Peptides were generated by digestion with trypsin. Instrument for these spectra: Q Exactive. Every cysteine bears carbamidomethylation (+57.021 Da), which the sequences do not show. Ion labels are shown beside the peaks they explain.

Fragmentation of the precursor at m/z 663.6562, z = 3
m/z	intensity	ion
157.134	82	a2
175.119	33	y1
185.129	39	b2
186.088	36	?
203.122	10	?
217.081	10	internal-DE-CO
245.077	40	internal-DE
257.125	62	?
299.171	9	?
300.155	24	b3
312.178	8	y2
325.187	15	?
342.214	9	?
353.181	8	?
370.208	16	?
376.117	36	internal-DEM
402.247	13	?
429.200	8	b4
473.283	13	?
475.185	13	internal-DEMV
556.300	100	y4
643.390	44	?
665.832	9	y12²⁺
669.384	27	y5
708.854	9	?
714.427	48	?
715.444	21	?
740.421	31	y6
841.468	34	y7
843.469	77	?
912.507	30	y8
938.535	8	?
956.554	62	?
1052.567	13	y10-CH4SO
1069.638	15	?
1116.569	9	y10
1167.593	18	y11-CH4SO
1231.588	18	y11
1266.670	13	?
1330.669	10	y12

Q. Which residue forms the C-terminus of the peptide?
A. Arginine, i.e. R.

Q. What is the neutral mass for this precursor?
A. Neutral mass: 1987.947 Da; formula: (m/z − 1.00728) × 3.

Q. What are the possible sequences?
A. ALDEMVVDGM[+15.9949]ATALPFHR
Conf.: 0.99
Also possible: none in contention
Further peaks fit a co-eluting peptide: ANALLEAGLAGVAR, charge 2, m/z 663.38; its peaks: b2 186.088, b3 257.125, b4 370.208, y4 402.247, y5 473.283, y7 643.390, y8 714.427, y9 843.469, y10 956.554, y11 1069.638